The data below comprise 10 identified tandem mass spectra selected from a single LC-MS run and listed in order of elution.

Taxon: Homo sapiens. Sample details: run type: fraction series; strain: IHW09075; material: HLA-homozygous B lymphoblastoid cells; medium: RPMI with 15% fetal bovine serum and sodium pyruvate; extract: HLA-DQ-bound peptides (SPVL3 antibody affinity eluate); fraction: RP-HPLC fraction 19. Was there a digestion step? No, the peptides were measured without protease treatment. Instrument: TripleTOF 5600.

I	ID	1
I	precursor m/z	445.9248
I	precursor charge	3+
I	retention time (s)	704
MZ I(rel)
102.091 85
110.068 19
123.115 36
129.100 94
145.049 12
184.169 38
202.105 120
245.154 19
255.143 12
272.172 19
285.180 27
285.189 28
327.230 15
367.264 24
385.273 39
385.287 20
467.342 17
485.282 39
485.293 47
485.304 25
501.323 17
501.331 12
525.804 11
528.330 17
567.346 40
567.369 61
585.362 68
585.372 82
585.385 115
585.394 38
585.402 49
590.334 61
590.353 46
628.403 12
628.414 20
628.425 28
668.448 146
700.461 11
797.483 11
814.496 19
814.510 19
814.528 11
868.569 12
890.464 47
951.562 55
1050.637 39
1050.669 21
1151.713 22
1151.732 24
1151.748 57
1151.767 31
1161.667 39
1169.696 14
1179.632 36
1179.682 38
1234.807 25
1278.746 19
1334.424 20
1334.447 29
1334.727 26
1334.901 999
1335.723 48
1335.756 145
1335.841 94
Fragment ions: 129.10: a2; 255.14: y2-NH3; 272.17: y2; 501.32: y4; 525.80: y9++; 590.33: y10++; 700.46: y6; 797.48: y7-NH3; 814.50: y7; 951.56: y8; 1050.64: y9; 1161.67: b11; 1179.68: y10; 1278.75: y11; 1335.76: precursor
Top candidate: GVEVHNAKTKPR (fairly high)
Precursor neutral mass: 1334.753 Da

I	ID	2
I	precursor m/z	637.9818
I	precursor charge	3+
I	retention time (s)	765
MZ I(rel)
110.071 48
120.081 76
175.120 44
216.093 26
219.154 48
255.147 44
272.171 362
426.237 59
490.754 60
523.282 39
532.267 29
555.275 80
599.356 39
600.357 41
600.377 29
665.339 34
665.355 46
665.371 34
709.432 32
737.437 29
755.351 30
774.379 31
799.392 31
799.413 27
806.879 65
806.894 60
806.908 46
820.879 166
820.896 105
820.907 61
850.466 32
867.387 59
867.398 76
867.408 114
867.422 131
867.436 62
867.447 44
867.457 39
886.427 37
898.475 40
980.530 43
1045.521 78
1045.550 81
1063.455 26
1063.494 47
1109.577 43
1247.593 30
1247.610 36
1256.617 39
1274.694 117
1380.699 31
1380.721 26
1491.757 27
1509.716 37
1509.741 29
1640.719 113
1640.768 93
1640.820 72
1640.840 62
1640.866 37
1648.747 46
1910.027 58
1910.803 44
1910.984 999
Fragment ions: 120.08: immonium F; 175.12: y1; 219.15: a2; 255.15: y2-NH3; 272.17: y2; 523.28: y9++; 532.27: y4; 665.34: b5; 755.35: y13++; 799.39: y6-NH3; 820.88: b14++; 867.40: b7; 886.43: y7-NH3; 1045.52: y9; 1247.59: y11; 1380.70: b12; 1509.72: y13; 1640.77: b14; 1648.75: y14-NH3
Top candidate: FVRFDSDAASQRMEPR (fairly high)
Protein: HLA class I histocompatibility antigen, A alpha chain (HLA-A, P04439)
Species: Homo sapiens
Precursor neutral mass: 1910.924 Da

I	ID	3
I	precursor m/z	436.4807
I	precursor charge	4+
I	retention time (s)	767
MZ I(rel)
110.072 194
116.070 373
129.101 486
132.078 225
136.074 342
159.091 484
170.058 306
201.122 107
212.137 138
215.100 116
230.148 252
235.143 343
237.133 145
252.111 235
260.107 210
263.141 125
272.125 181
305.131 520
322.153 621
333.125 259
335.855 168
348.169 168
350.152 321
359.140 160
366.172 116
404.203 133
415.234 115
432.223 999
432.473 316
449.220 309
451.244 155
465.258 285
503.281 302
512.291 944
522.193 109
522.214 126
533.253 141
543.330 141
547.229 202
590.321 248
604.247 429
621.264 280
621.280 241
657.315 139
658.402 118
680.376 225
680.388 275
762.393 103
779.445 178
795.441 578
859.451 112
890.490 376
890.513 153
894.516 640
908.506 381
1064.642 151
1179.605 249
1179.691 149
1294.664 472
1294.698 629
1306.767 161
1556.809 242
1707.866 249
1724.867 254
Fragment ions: 110.07: immonium H; 116.07: y1; 136.07: immonium Y; 159.09: immonium W; 212.14: KT-H2O internal; 215.10: VD internal; 230.15: KT internal; 235.14: YV-CO internal; 237.13: VH internal; 252.11: HN internal; 263.14: YV internal; 272.13: VDG internal; 322.15: a2; 348.17: EVH-H2O internal; 350.15: b2; 366.17: EVH internal; 415.23: NAKT internal; 432.22: y12+++; 449.22: b3; 451.24: HNAK internal; 465.26: y13+++; 503.28: y9-H2O++; 512.29: y9++; 590.32: y11++; 621.26: b5; 658.40: y6; 795.44: y7; 894.52: y8; 1179.69: y11; 1294.66: y12; 1556.81: y14
Top candidate: WYVDGVEVHNAKTKP (high)
Precursor neutral mass: 1741.894 Da

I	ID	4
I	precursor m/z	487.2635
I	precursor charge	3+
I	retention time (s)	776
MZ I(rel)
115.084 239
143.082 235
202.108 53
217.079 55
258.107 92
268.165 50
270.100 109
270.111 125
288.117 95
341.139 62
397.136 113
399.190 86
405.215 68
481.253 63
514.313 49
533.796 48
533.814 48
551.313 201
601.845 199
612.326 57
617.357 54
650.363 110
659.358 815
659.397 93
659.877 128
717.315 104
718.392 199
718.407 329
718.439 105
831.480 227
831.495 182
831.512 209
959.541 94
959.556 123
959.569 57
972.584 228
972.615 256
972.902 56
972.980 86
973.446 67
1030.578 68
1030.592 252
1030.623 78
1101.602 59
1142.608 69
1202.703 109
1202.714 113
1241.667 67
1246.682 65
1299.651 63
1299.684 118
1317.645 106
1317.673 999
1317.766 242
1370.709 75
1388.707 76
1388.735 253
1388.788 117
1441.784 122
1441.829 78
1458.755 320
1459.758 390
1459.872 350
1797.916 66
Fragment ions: 115.08: a2; 143.08: b2; 217.08: DT internal; 258.11: b3; 270.11: ADT-H2O internal; 288.12: ADT internal; 341.14: b4-H2O; 481.25: precursor-H2O+++; 514.31: TQRK internal; 551.31: y9++; 601.85: y10++; 617.36: y4; 650.36: y11-H2O++; 659.36: y11++; 718.39: y5; 831.48: y6; 959.54: y7; 1030.58: y8; 1101.60: y9; 1202.70: y10; 1299.68: y11-H2O; 1317.67: y11; 1370.71: y12-H2O; 1388.74: y12; 1459.76: precursor
Top candidate: AADTAAQITQRKW (high)
Protein: HLA class I histocompatibility antigen, B alpha chain (HLA-B, P01889)
Species: Homo sapiens
Precursor neutral mass: 1458.769 Da

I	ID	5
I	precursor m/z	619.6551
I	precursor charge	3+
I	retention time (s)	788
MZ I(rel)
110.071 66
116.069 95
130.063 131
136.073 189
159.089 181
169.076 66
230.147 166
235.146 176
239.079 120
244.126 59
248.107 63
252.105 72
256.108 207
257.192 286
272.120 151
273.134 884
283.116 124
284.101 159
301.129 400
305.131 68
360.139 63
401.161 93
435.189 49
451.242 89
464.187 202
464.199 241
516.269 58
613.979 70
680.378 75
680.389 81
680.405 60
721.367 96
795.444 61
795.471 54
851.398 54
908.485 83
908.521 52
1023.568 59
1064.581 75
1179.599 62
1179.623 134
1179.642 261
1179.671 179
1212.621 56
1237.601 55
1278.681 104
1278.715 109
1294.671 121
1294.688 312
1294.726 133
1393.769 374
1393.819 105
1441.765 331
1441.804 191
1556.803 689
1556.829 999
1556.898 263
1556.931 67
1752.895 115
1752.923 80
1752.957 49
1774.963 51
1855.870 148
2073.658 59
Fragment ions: 110.07: immonium H; 116.07: y1; 136.07: immonium Y; 159.09: immonium W; 272.12: VDG internal; 273.13: a2; 283.12: b2-H2O; 284.10: b2-NH3; 301.13: b2; 401.16: DGVE internal; 435.19: YVDG internal; 451.24: HNAK internal; 464.19: b3; 613.98: precursor-NH3+++; 795.44: y7; 1023.57: y9; 1179.64: y11; 1294.67: y12; 1556.80: y14
Top candidate: NWYVDGVEVHNAKTKP (fairly high)
Precursor neutral mass: 1855.943 Da

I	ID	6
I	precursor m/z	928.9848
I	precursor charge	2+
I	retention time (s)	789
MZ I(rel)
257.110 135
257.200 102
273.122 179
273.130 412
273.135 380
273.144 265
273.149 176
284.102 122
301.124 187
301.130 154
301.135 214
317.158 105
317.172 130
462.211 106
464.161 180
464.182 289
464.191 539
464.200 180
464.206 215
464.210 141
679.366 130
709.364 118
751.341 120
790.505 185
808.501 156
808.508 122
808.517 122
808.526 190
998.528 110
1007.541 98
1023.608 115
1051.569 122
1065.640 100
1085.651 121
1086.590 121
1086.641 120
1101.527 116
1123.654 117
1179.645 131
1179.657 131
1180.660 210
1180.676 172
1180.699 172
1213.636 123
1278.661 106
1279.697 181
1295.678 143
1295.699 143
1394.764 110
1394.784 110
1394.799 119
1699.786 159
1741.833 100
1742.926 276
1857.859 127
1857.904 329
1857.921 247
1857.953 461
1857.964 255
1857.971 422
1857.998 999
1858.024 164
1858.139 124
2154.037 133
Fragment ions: 273.14: a2; 284.10: b2-NH3; 301.13: b2; 464.19: b3; 1179.65: y11; 1741.83: b15; 1742.93: y15
Top candidate: NWYVDGVEVHNAKTKP (fairly high)
Precursor neutral mass: 1855.955 Da

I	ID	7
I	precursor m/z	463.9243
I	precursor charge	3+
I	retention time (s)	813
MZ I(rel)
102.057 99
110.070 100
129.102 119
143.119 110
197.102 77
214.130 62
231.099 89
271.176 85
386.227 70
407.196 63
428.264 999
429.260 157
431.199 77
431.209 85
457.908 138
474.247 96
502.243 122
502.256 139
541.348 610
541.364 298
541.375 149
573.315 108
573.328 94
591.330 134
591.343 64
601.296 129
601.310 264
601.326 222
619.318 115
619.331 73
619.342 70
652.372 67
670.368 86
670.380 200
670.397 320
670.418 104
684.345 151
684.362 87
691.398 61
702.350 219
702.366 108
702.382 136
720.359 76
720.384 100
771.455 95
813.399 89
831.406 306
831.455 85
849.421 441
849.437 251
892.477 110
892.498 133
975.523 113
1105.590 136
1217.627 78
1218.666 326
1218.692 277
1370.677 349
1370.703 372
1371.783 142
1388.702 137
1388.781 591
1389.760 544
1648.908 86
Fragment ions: 102.06: a1; 271.18: y5++; 386.23: y7++; 428.26: y4; 429.26: y4 isotope; 431.20: b3-H2O; 457.91: precursor-H2O+++; 502.24: b4-H2O; 541.35: y5; 591.33: a5; 601.31: b5-H2O; 619.32: b5; 652.37: y6-H2O; 670.38: y6; 702.35: b6-H2O; 720.36: b6; 771.46: y7; 831.41: b7-H2O; 849.42: b7; 1389.76: precursor
Top candidate: EYRAVTELGRPV (fairly high)
Protein: HLA class II histocompatibility antigen, DR beta 3 chain (HLA-DRB3, P79483)
Species: Homo sapiens
Precursor neutral mass: 1388.751 Da

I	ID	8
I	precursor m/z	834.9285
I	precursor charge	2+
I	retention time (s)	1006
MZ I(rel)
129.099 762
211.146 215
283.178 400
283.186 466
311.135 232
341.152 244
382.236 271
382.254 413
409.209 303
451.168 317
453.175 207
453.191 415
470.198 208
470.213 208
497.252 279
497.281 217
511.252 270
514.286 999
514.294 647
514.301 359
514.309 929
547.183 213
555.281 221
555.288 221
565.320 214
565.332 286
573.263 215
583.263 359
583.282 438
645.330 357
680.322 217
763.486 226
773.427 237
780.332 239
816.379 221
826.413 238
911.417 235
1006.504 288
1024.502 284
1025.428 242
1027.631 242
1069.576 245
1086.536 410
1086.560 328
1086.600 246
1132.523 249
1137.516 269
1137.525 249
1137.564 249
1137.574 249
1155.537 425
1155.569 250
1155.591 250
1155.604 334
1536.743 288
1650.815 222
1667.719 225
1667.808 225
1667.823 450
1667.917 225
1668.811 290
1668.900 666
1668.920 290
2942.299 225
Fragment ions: 211.15: b2; 283.18: PGK internal; 497.28: y5-NH3; 514.30: y5; 555.28: a5; 573.26: PGSSIM internal; 583.26: b5; 645.33: y6; 680.32: b6; 826.41: precursor-NH3++; 911.42: b9; 1006.50: b10-H2O; 1024.50: b10; 1069.58: y11-NH3; 1086.56: y11; 1137.53: b11-H2O; 1155.54: b11; 1536.74: b15; 1668.81: precursor
Top candidate: LPENEPGSSIMPGKVN (fairly high)
Protein: Fumarate hydratase, mitochondrial (FH, P07954)
Species: Homo sapiens
Precursor neutral mass: 1667.842 Da

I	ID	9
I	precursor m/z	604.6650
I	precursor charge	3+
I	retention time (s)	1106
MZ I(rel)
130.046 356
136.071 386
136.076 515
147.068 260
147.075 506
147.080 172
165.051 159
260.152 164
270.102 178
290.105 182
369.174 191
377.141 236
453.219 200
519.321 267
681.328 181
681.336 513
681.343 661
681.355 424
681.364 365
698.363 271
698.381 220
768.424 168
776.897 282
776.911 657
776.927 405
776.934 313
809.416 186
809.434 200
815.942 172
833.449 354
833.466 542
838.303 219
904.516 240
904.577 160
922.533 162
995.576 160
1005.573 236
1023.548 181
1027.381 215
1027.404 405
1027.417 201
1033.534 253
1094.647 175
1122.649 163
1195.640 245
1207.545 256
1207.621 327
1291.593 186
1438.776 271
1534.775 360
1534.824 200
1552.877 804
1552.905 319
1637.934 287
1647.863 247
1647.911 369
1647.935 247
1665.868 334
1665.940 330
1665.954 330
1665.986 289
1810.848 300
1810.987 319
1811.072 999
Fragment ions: 130.05: y1-NH3; 147.08: y1; 260.15: y2; 453.22: b4; 681.33: b6; 768.42: b14-NH3++; 776.91: b14++; 809.43: b7; 833.45: b15++; 904.52: b8-H2O; 922.53: b8; 1005.57: b9-H2O; 1023.55: b9; 1122.65: b10; 1438.78: b13; 1534.78: b14-H2O; 1647.86: b15-H2O; 1665.87: b15
Top candidate: (pyro)-QQGRLDKLTVTSQNLQ (high)
Protein: HLA class II histocompatibility antigen gamma chain (CD74, P04233)
Species: Homo sapiens
Precursor neutral mass: 1810.973 Da

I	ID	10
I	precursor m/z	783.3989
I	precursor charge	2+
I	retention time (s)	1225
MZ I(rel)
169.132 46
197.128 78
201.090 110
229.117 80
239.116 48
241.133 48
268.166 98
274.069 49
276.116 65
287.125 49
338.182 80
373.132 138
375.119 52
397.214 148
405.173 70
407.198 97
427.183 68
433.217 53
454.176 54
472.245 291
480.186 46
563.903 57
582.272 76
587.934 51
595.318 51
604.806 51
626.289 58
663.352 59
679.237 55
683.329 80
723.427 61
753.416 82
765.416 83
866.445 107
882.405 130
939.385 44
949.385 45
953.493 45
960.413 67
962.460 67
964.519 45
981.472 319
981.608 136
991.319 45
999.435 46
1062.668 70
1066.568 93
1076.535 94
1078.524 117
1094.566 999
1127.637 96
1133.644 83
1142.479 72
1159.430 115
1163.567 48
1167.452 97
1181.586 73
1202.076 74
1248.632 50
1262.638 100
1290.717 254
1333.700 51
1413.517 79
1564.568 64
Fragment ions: 229.12: b2; 268.17: PVA internal; 276.12: y3; 338.18: VTH internal; 375.12: DSGD internal; 397.21: PVAE internal; 472.25: y5; 626.29: b7-H2O; 882.41: b9; 981.47: b10; 1066.57: a11; 1076.54: b11-H2O; 1094.57: b11; 1290.72: b13
Top candidate: IDSGDGVTHVIPVAEG (fairly high)
Precursor neutral mass: 1564.783 Da